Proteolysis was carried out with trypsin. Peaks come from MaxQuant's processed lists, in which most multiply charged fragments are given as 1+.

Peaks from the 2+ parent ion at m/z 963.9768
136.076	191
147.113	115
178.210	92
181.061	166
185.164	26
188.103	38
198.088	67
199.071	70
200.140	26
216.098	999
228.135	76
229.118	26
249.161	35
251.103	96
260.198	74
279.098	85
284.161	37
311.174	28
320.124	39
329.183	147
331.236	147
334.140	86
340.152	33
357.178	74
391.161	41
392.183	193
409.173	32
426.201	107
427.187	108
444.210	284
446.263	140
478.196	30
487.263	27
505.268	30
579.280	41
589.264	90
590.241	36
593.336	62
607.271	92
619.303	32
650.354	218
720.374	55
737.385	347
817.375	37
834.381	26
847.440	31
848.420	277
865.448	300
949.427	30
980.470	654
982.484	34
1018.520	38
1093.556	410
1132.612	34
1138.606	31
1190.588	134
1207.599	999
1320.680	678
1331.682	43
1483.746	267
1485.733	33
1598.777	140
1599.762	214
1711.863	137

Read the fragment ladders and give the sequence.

Precursor m/z 963.9768 at 2+ works out to 1925.939 Da neutral mass.

For the y series, read from the C-terminus and start from water plus a proton (19.018):
y1 147.113: +128.095 = K
y2 260.198: +113.085 = L/I
y3 331.236: +71.038 = A
y4 446.263: +115.027 = D
y5 593.336: +147.073 = F
y6 650.354: +57.018 = G
y7 737.385: +87.031 = S
y8 865.448: +128.063 = Q
y9 980.470: +115.022 = D
y10 1093.556: +113.086 = L/I
y11 1207.599: +114.043 = N
y12 1320.680: +113.081 = L/I
y13 1483.746: +163.066 = Y
y14 1598.777: +115.031 = D
y15 1711.863: +113.086 = L/I
Whole peptide (MH+) minus the last y ion: 215.08 = perhaps N + T, or Q + S (order unknown)

We read the b series from the N-terminus, starting from a proton (1.007):
b2 216.098: +215.091 = perhaps N + T, or Q + S (order unknown)
b3 329.183: +113.085 = L/I
b4 444.210: +115.027 = D
b5 607.271: +163.061 = Y

These steps get as far as [215.091]LDYLNLDQSGFDALK, leaving the gaps open. I and L are not distinguished.

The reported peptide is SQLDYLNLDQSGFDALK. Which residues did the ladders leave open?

- SQ: calculated 215.091, observed 215.091
Total: 1925.937 Da calculated, 1925.939 Da from the precursor.

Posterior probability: 0.99
Ion assignments: 1207.60 y11; 216.10 b2; 1320.68 y12; 980.47 y9; 1093.56 y10; 737.39 y7; 865.45 y8; 444.21 b4; 848.42 y8-NH3; 1483.75 y13; 650.35 y6; 392.18 internal LDY; 136.08 immonium Y; 329.18 b3; 331.24 y3; 446.26 y4; 1598.78 y14; 1711.86 y15; 147.11 y1; 427.19 b4-NH3; 426.20 b4-H2O; 251.10 internal DY-CO; 607.27 b5; 589.26 b5-H2O; 334.14 internal FDA; 279.10 internal DY; 228.14 internal LN; 260.20 y2; 357.18 internal QLD; 199.07 b2-NH3; 198.09 b2-H2O; 593.34 y5; 579.28 a5; 391.16 internal GFDA; 320.12 internal GFD; 188.10 a2; 817.38 b7-NH3; 590.24 b5-NH3; 847.44 y8-H2O; 505.27 internal LDYL; 311.17 b3-H2O; 229.12 internal LD; 200.14 internal LN-CO